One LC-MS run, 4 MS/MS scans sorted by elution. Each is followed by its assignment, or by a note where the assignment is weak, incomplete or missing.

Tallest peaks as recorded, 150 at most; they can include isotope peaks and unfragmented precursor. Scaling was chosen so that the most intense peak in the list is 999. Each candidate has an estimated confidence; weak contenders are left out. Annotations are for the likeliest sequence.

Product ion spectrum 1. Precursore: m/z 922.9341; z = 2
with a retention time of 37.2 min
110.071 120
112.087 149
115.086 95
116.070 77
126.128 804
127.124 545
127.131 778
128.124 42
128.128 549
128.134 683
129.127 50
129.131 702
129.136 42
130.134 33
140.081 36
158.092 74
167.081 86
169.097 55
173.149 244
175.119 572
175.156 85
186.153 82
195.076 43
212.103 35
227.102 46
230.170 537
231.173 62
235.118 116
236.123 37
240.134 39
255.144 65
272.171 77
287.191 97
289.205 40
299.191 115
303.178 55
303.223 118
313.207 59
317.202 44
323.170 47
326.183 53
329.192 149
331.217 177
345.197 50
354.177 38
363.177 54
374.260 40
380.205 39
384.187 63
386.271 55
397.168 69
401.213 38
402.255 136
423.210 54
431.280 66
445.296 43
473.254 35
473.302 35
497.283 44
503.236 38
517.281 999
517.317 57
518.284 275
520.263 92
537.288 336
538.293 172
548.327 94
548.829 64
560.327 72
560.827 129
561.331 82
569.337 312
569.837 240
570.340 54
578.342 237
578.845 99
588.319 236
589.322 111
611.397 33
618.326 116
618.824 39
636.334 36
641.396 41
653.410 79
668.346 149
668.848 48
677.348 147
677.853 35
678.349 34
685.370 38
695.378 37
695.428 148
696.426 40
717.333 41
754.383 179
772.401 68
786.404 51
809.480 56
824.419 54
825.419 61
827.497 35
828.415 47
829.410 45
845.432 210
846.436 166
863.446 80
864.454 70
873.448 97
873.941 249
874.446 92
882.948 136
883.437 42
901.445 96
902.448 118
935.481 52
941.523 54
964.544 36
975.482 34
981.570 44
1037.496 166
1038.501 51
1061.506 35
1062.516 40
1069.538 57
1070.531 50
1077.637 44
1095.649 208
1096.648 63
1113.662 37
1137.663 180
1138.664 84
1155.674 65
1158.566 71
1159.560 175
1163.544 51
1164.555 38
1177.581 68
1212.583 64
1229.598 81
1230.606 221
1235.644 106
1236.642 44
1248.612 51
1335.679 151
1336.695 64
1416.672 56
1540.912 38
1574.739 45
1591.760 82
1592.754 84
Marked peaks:
Imm-H: 110.07
Imm-R-NH3: 112.09
tag reporter: 126.13
tag reporter: 127.12
tag reporter: 127.13
tag reporter: 128.12
tag reporter: 128.13
tag reporter: 128.13
tag reporter: 129.13
tag reporter: 129.13
tag reporter: 129.14
tag reporter: 130.13
y1-NH3: 158.09
y1: 175.12
tag ion: 230.17
tag ion 13C: 231.17
internal PAA: 240.13
y2: 303.18
a1: 303.22
b1: 331.22
internal PHQ: 363.18
a2: 374.26
b2: 402.26
y3-NH3: 423.21
b3: 517.28
b3 13C: 518.28
y4-NH3: 520.26
y4: 537.29
y4 13C: 538.29
a4: 560.33
a4 13C: 561.33
b4: 588.32
b4 13C: 589.32
y6-H3PO4: 677.35
y6-H3PO4 13C: 678.35
b5: 685.37
b6: 772.40
y8-H3PO4: 845.43
y8-H3PO4 13C: 846.44
precursor-H3PO4^2: 873.45
b7-H2O: 883.44
b7: 901.45
b7 13C: 902.45
y10-H3PO4: 1061.51
y10-H3PO4 13C: 1062.52
b9: 1069.54
y11-H3PO4: 1158.57
y11-H3PO4 13C: 1159.56
y12-H3PO4: 1229.60
y12-H3PO4 13C: 1230.61
Proposed sequence: (+229.16)-TADAPSEPAAS(+79.97)PHQR at M+1
Probability: 0.99
Competing matches: none in contention
Elemental formula: C71[13C]4H120N22[15N]O29P; Protein: Protein FAM171A1 (FAM171A1, Q5VUB5); Residues: 839-853; Species: Homo sapiens

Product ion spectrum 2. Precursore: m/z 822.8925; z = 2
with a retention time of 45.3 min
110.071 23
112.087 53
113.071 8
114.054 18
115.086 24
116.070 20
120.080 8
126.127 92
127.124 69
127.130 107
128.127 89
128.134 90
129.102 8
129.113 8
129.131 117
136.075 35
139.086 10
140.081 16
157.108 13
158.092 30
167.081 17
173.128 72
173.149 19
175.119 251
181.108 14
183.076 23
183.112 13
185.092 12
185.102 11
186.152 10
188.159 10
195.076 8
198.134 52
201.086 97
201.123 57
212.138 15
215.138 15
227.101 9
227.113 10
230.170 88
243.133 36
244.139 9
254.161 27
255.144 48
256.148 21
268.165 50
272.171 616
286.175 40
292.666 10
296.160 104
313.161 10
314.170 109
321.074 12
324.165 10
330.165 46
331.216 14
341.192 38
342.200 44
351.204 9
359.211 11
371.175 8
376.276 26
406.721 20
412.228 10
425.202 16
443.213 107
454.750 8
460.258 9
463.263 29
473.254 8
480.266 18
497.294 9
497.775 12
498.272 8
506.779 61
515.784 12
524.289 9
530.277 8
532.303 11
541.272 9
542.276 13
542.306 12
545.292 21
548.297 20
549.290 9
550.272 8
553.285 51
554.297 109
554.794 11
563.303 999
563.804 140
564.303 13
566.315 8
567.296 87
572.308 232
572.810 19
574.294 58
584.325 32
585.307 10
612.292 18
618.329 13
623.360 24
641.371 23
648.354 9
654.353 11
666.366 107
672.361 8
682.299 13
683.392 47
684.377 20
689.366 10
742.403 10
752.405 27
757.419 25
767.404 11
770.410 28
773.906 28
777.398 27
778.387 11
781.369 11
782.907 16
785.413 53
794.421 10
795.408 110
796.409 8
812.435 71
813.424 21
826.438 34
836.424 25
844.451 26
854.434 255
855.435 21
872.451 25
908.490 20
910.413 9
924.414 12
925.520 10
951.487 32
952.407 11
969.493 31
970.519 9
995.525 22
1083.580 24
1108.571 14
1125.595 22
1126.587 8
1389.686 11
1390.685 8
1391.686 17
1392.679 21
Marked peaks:
Imm-R-NH3: 112.09
tag reporter: 126.13
tag reporter: 127.12
tag reporter: 127.13
tag reporter: 128.13
tag reporter: 128.13
Imm-R: 129.11
tag reporter: 129.13
y1-H2O: 157.11
y1-NH3: 158.09
y1: 175.12
tag ion: 230.17
y2-H2O: 244.14
a1: 331.22
b1: 359.21
b2: 460.26
y6: 574.29
b4: 618.33
b5: 689.37
Proposed sequence: (+229.16)-ETSAATLS(+79.97)PGASSR at M+1
Probability: 0.15
Competing matches: (+229.16)-S(+79.97)SSMSVTGGRGGPR, probability 0.05; (+229.16)-ETSAAT(+79.97)LSPGASSR at M+1, probability 0.05

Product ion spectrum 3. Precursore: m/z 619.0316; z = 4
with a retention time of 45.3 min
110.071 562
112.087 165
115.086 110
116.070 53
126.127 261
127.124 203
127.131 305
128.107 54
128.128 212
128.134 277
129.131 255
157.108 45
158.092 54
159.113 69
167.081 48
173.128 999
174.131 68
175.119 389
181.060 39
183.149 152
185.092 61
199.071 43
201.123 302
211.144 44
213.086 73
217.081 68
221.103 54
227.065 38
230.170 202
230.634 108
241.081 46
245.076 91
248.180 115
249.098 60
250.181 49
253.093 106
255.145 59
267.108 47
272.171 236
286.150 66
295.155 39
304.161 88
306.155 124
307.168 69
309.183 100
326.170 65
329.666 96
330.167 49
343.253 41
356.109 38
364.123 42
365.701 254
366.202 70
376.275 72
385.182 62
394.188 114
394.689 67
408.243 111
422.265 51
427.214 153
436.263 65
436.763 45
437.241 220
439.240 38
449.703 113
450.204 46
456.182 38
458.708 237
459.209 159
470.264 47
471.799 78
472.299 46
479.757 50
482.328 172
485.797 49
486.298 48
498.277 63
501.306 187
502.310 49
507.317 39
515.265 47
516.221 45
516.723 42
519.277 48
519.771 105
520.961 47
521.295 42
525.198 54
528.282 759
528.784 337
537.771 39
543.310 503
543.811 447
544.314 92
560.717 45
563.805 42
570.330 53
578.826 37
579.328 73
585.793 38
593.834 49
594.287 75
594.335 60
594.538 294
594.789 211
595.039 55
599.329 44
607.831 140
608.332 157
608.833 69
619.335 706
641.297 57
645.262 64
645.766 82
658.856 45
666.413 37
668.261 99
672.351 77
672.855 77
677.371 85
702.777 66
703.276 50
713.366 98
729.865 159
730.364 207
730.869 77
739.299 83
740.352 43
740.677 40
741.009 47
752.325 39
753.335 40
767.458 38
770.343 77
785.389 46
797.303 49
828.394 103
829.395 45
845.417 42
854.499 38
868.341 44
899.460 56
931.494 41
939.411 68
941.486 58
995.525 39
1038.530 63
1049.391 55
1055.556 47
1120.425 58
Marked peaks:
Imm-R-NH3: 112.09
tag reporter: 126.13
tag reporter: 127.12
tag reporter: 127.13
tag reporter: 128.13
tag reporter: 128.13
tag reporter: 129.13
y1-H2O: 157.11
y1-NH3: 158.09
y1: 175.12
tag ion: 230.17
y3^2: 230.63
b2^2: 250.18
y2-H2O: 286.15
y4^2: 295.16
y2: 304.16
y5-H3PO4^2: 329.67
y5-H3PO4^2 13C: 330.17
b1: 343.25
y6-H3PO4^2: 394.19
y6-H3PO4^2 13C: 394.69
b6^2: 436.26
b6^2 13C: 436.76
y7-H3PO4^2: 458.71
y7-H3PO4^2 13C: 459.21
b2-NH3: 482.33
b7^2: 485.80
b7^2 13C: 486.30
y8-H3PO4^2: 516.22
y8-H3PO4^2 13C: 516.72
b8^2: 543.31
b8^2 13C: 543.81
b8^2 13C2: 544.31
precursor-H3PO4^4: 594.29
precursor-H3PO4^4 13C: 594.54
precursor-H3PO4^4 13C2: 594.79
precursor-H3PO4^4 13C3: 595.04
b9^2: 607.83
b9^2 13C: 608.33
b9^2 13C2: 608.83
y10-H3PO4^2: 645.26
y10-H3PO4^2 13C: 645.77
b4-NH3: 666.41
b10^2: 672.35
b10^2 13C: 672.86
y11-H3PO4^2: 702.78
y11-H3PO4^2 13C: 703.28
b11^2: 729.87
b11^2 13C: 730.36
b11^2 13C2: 730.87
b5-NH3: 767.46
b12-H2O^2: 785.39
b6-NH3: 854.50
Proposed sequence: (+229.16)-LRPSTSVDEEDEES(+79.97)ERER at M+1
Probability: 0.99
Competing matches: none in contention
Elemental formula: C93[13C]4H160N28[15N]O44P; Protein: Histone-lysine N-methyltransferase SETD1B (SETD1B, Q9UPS6); Residues: 981-998; Species: Homo sapiens

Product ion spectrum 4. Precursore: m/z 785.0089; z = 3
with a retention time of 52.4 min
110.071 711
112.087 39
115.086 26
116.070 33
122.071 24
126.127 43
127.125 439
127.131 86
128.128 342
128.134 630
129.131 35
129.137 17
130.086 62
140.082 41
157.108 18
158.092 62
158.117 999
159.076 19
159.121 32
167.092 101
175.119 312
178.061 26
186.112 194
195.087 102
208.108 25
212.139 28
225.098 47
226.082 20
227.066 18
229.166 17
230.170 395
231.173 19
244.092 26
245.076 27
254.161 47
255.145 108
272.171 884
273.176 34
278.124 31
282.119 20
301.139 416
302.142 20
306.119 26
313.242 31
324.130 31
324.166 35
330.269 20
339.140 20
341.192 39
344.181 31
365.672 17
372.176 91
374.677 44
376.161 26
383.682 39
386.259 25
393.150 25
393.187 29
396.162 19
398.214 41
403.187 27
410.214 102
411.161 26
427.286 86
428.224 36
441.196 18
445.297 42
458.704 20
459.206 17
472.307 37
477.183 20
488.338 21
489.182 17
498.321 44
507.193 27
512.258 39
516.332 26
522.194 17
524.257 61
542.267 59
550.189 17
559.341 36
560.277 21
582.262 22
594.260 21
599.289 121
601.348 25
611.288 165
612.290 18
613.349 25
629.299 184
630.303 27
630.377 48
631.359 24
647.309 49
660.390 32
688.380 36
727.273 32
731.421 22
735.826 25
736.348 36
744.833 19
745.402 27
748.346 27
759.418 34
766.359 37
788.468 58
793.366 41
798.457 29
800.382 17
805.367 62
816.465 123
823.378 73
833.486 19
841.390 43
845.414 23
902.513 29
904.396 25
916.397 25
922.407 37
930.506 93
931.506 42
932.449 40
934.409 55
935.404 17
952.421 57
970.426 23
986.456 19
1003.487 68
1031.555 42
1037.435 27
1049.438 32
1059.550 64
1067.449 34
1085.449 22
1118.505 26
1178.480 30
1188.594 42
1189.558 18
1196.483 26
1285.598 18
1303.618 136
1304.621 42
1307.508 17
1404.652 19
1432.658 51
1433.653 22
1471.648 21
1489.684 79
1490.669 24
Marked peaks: no ion series assigned
Proposed sequence: no confident match

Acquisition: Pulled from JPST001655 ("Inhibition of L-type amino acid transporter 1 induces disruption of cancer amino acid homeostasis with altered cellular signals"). The sample was taken from Homo sapiens. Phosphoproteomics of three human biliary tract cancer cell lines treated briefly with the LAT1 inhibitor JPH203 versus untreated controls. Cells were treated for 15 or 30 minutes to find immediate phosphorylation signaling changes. The sample: material: biliary tract cancer cells; strain: KKU-100; time: 15 min; extract: Fe(III)-IMAC phosphopeptide enrichment. The digesting enzyme was trypsin. The measurements were made on Q Exactive.